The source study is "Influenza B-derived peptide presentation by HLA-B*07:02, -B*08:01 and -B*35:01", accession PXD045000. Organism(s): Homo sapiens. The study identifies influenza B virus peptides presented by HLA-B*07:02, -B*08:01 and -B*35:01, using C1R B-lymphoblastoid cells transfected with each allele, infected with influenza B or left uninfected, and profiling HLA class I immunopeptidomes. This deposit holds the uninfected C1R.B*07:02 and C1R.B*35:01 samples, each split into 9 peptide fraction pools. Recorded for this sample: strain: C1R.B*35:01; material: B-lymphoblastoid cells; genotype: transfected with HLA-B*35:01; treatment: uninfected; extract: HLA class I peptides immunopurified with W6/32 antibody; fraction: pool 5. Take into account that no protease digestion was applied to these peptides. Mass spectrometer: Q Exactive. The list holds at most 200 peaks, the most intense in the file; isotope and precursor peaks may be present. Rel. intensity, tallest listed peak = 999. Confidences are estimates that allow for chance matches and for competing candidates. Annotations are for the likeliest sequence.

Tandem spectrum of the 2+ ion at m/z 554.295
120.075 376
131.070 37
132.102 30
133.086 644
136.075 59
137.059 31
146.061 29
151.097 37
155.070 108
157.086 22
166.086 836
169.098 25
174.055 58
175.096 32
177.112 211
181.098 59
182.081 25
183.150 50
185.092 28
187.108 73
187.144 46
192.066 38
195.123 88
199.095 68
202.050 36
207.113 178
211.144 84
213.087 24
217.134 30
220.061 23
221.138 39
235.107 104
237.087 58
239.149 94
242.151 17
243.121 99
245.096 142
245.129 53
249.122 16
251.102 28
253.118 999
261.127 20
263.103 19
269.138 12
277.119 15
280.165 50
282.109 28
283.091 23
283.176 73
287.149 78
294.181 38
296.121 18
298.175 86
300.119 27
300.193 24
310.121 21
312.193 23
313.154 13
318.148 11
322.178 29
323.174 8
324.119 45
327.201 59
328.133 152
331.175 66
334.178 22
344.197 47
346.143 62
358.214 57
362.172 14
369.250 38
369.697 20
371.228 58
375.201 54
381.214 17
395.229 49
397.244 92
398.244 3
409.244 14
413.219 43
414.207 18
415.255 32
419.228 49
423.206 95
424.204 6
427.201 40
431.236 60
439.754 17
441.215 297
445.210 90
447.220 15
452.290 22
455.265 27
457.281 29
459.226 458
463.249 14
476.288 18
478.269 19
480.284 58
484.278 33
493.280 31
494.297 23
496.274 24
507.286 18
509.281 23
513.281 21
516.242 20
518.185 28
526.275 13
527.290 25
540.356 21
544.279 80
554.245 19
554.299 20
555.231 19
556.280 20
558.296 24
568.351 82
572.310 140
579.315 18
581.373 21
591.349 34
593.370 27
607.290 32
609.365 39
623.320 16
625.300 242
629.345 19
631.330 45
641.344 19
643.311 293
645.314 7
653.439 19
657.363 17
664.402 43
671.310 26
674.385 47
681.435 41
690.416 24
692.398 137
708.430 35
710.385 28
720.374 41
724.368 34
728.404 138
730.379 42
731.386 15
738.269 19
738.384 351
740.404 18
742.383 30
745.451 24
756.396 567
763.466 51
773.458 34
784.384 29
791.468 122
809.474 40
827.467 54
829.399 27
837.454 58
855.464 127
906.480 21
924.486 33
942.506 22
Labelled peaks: 166.086 y1 +F, 253.118 y2 +S, 245.096 b2 +M[Oxidation]P, 346.143 b3 +T, 459.226 b4 +L, 556.280 b5 +P, 643.311 b6 +S, 756.396 b7 +L, 855.464 b8 +V, 235.107 y2-H2O, 334.178 y3-H2O, 181.098 b2-CH4SO, 328.133 b3-H2O, 395.229 b4-CH4SO, 441.215 b4-H2O, 579.315 b6-CH4SO, 625.300 b6-H2O, 692.398 b7-CH4SO, 738.384 b7-H2O, 791.468 b8-CH4SO, 837.454 b8-H2O, 924.486 b9-H2O, 318.148 a3, 728.404 a7, 827.467 a8, 169.098 VS-H2O internal, 183.150 LP-CO internal, 185.092 PS internal, 187.108 VS internal, 211.144 LP internal, 280.165 LPS-H2O internal, 294.181 PTL-H2O internal, 298.175 LPS internal, 300.193 SLV internal, 312.193 PTL internal, 397.244 PSLV internal, 409.244 PTLP internal, 484.278 PSLVS internal, 496.274 PTLPS internal, 609.365 PTLPSL internal, 398.244 PSLV internal iso1
Suggested sequence: M[Oxidation]PTLPSLVSF - confident
PTMs: oxidation on M1
Formula: C51H82N10O15S
Calculated mass: 1106.5682 Da
Bond coverage: 8 of 9
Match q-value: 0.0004
Protein match: Integrator complex subunit 2 (INTS2, Q9H0H0)
Location: 1101-1110
Species: Homo sapiens